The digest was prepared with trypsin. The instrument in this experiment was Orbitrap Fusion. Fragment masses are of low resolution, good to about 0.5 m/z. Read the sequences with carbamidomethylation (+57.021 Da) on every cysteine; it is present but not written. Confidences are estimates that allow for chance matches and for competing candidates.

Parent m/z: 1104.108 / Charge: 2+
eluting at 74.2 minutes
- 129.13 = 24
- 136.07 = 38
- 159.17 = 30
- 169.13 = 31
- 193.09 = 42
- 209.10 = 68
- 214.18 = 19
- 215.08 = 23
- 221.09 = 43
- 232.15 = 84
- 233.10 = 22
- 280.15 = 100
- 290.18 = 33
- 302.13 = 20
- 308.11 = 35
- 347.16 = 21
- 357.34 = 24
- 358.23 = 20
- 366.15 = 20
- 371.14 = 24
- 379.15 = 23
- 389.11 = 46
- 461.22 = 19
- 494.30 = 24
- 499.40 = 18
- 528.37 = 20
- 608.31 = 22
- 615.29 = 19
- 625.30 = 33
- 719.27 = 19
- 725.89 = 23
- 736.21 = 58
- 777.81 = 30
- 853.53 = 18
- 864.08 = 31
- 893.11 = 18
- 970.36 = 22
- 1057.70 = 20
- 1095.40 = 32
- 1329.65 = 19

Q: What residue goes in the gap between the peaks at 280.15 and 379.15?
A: The gap is 99.00, which matches valine (V), residue mass 99.07.

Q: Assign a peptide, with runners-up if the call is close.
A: AHAVDNQPGFLGFQLLRPVK (99%)

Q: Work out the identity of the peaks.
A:
280.15,b3
209.10,b2
736.21,b7
1095.40,precursor-H2O++
494.30,b5
129.13,y1-H2O
379.15,b4
608.31,b6
1057.70,y9
719.27,b7-NH3
853.53,y7
499.40,y4